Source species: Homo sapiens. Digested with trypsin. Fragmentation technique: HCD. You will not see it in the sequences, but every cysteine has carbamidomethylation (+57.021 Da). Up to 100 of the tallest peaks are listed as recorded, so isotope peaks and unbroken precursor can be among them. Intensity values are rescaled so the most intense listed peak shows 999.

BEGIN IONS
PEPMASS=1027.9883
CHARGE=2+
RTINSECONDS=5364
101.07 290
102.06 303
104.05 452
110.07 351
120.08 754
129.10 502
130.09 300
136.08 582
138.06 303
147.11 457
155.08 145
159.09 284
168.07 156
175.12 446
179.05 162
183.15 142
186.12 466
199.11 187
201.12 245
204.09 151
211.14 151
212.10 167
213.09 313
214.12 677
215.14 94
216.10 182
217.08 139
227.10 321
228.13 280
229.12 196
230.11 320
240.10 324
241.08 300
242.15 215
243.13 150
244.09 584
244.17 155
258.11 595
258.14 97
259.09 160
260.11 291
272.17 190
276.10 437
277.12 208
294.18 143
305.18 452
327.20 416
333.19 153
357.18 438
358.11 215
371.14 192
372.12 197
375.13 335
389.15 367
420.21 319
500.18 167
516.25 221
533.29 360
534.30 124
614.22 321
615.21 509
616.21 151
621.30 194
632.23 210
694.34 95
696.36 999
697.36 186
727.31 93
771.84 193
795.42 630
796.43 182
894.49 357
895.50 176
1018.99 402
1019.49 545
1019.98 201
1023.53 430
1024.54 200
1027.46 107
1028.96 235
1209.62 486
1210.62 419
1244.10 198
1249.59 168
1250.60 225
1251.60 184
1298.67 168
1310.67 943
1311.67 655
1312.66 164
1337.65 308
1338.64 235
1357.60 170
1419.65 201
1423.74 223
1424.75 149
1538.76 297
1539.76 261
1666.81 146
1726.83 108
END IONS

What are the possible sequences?
QEMQDITWEVVYLDGTK
Match confidence: confident, 99%

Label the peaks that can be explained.
696.36: y6+
1310.67: y11+
1311.67: y11+ M+1
795.42: y7+
258.11: b2+
244.09: int QD
136.08: Imm-Y
1019.49: precursor-H2O++ M+1
615.21: b5-NH3+
129.10: y1-H2O+
1209.62: y10+
147.11: y1+
305.18: y3+
104.05: Imm-M
357.18: int QDI
1023.53: y9+
1210.62: y10+ M+1
1018.99: precursor-H2O++
389.15: b3+
533.29: y5+
894.49: y8+
375.13: int MQD
240.10: b2-H2O+
614.22: b5-H2O+
230.11: a2+
420.21: y4+
102.06: Imm-E
241.08: b2-NH3+
130.09: y1-NH3+
1538.76: y13+
260.11: int MQ
101.07: a1+
159.09: Imm-W
1539.76: y13+ M+1
201.12: int DI-CO
1423.74: y12+
516.25: int DITW
632.23: b5+
1019.98: precursor-H2O++ M+2
1024.54: y9+ M+1
372.12: b3-NH3+
229.12: int DI
371.14: b3-H2O+
697.36: y6+ M+1
796.43: y7+ M+1
216.10: int QD-CO
895.50: y8+ M+1
500.18: b4-NH3+
1312.66: y11+ M+2
616.21: b5-NH3+ M+1
1424.75: y12+ M+1
1666.81: y14+
534.30: y5+ M+1
215.14: int IT
727.31: b6-H2O+

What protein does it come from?
Nicotinamide riboside kinase 1 (NMRK1, Q9NWW6), residues 156 to 172.